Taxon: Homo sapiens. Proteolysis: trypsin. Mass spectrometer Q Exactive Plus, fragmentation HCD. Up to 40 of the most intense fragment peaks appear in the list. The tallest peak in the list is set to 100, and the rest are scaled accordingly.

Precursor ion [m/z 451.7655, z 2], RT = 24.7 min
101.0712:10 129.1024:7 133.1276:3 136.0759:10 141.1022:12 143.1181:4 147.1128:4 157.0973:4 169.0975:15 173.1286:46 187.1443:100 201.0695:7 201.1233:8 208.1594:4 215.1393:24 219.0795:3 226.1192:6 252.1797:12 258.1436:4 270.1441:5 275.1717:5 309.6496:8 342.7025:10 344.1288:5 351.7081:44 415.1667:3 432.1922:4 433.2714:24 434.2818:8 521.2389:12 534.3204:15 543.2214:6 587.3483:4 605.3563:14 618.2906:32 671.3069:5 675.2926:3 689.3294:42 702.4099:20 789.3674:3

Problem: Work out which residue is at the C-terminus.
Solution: K, lysine.

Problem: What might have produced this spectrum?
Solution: SLPATPQGK[+4.0251]
Reliability: very high

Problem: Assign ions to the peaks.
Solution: y2 = 208.1594, y4 = 433.2714, y5 = 534.3204, y6 = 605.3563, y7 = 702.4099, y7^2 = 351.7081, b2 = 201.1233, y1-H2O = 133.1276, y6-H2O = 587.3483, y7-H2O^2 = 342.7025, a2 = 173.1286, internal PAT = 270.1441, imm. Q = 101.0712